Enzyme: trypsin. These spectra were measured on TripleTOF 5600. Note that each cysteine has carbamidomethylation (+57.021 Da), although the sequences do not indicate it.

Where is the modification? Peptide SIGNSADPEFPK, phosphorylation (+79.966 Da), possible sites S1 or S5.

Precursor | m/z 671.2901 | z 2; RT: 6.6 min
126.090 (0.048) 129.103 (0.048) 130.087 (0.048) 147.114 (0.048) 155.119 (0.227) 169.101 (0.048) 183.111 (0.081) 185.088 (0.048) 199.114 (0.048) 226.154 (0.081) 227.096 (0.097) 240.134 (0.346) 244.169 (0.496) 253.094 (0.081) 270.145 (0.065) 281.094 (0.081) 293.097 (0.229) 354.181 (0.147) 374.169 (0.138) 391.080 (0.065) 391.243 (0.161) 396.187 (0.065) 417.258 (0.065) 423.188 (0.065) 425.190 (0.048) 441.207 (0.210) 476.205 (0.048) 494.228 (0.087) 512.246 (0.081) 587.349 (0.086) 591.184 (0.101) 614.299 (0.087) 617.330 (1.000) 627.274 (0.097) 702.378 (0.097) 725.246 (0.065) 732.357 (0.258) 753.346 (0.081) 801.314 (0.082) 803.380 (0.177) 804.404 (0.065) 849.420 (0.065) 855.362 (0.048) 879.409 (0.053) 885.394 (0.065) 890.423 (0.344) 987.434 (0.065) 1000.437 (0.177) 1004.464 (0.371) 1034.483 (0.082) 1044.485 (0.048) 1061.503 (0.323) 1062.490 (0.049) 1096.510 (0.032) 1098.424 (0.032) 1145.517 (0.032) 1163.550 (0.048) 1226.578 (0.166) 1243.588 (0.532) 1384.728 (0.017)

Modified at S1: S[+79.9663]IGNSADPEFPK. S1 accounts for y8 at 890.423, y9 at 1004.464 and y10 at 1061.503, which S5 cannot do.

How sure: very high, 99%
Interpreted peaks:
129.10,y1-H2O
130.09,y1-NH3
147.11,y1
183.11,b2-H3PO4
226.15,y2-H2O
240.13,b3-H3PO4
244.17,y2
253.09,a2
281.09,b2
354.18,b4-H3PO4
374.17,internal PEF
441.21,b5-H3PO4
494.23,y9-NH3++
512.25,b6-H3PO4
617.33,y5
627.27,b7-H3PO4
725.25,b7
732.36,y6
803.38,y7
890.42,y8
987.43,y9-NH3
1000.44,b10-H3PO4
1004.46,y9
1061.50,y10
1098.42,b10